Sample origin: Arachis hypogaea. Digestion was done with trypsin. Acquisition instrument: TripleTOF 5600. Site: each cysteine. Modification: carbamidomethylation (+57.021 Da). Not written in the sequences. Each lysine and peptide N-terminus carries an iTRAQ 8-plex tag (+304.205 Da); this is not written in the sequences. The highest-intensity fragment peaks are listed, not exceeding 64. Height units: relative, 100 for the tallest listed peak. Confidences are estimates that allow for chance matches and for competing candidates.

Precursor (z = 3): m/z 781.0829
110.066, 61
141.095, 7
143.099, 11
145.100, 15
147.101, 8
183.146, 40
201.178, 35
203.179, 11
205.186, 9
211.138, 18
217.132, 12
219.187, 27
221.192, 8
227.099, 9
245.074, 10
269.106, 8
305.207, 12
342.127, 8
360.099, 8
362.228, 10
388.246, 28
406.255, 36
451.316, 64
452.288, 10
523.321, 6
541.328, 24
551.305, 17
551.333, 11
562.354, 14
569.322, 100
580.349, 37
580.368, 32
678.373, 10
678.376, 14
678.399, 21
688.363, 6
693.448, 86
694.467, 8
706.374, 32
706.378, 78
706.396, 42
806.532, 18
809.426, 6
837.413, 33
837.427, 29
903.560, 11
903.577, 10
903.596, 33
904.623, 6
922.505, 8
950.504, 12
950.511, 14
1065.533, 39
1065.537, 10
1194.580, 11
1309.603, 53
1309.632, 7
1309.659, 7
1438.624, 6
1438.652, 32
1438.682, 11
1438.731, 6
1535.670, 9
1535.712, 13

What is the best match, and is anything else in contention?
1. TYHMIDEDEPILEK - 0.95

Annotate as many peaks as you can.
mz,ion
569.32,b2
693.45,y3
706.38,b3
451.32,y1
1309.60,b8
1065.53,b6
406.26,b1
580.37,y2
1438.65,b9
837.43,b4
541.33,a2
678.40,a3
806.53,y4
551.31,b2-H2O
562.35,y2-H2O
1535.71,b10
950.50,b5
1194.58,b7
903.58,y5
452.29,y5^2
342.13,internal-DEP
269.11,internal-HM
809.43,y11-H2O^2
688.36,b3-H2O

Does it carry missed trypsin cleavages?
Missed sites: 0.

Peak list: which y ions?
y1, y2, y3, y4 and y5.

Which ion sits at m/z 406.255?
m/z 406.255 = b1; the first residue (T), charge 1+.